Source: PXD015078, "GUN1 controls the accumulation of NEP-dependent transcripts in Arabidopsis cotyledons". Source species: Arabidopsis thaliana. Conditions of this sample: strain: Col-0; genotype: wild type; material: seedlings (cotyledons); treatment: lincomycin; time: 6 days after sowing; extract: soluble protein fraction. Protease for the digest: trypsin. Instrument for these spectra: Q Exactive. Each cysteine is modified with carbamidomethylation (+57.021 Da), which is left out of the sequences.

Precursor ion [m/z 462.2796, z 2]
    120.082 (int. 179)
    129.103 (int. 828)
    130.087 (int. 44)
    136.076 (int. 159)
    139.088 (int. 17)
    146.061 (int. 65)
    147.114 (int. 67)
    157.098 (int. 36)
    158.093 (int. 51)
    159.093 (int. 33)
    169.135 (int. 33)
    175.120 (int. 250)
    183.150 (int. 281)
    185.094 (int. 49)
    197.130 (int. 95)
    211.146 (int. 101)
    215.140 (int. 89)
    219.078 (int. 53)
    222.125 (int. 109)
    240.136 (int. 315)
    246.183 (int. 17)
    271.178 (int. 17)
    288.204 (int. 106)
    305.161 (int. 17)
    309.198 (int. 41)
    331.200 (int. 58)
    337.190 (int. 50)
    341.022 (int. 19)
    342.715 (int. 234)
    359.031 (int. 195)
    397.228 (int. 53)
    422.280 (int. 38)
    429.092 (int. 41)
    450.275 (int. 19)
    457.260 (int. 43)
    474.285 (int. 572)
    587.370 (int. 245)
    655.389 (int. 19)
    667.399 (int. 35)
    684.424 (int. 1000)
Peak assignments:
y1 175.120
y2 288.204
y3 474.285
y4 587.370
y5 684.424
y5(2+) 342.715
b2 240.136
b3 337.190
b4 450.275
y1-NH3 158.093
y2-NH3 271.178
y3-NH3 457.260
y5-NH3 667.399
b2-H2O 222.125
a4 422.280
int PI-CO 183.150
int PI 211.146
int PIW 397.228
imm. W 159.093
Proposed peptides:
* (-17.03)-QKPIWLR [99%]
Molecular formula: C45H70N12O9 | Monoisotopic mass: 922.5389 Da | Error: +6.2 ppm | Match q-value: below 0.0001 | Precursor neutral mass: 922.545 Da | Residues whose order the peaks leave open: Q1-K2